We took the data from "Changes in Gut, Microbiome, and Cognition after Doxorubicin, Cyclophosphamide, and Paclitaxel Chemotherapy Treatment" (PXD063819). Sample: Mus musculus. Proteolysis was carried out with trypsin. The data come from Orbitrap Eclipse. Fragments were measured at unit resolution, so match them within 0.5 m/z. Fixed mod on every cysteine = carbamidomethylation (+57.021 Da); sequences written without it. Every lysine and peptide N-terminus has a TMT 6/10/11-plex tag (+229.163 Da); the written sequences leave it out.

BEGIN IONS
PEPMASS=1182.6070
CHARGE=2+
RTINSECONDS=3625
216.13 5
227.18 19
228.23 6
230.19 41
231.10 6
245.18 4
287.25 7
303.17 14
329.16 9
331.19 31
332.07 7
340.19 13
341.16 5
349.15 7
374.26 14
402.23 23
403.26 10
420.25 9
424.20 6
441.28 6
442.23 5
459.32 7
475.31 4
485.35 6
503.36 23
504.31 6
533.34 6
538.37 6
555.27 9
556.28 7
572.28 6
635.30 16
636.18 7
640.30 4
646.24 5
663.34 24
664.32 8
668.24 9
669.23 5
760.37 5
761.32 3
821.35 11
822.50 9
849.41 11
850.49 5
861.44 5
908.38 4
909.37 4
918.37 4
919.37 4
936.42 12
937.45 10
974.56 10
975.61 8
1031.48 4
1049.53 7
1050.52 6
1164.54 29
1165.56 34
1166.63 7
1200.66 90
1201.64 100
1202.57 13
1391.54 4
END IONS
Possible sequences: {"TATCWSLDPELTNILASSR": 0.99}
Chemical formula: C99[13C]4H167N26[15N]O34S | Theoretical neutral mass: 2363.1994 Da | Explained intensity: 49% | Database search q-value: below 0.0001 | Protein match: Angiotensin-converting enzyme (Ace, P09470) | Observed mass: 2363.199 Da
Peaks accounted for:
y2-NH3: 245.18
a1: 303.17
b1: 331.19
y3: 349.15
a2: 374.26
b2: 402.23
y4: 420.25
a3: 475.31
b3-H2O: 485.35
b3: 503.36
b3 isotope: 504.31
y5: 533.34
a4: 635.30
b4: 663.34
b4 isotope: 664.32
y7: 760.37
a5: 821.35
b5: 849.41
b5 isotope: 850.49
y8: 861.44
a6: 908.38
b6-H2O: 918.37
b6: 936.42
y9: 974.56
b7-H2O: 1031.48
b7: 1049.53
b8: 1164.54
y11: 1200.66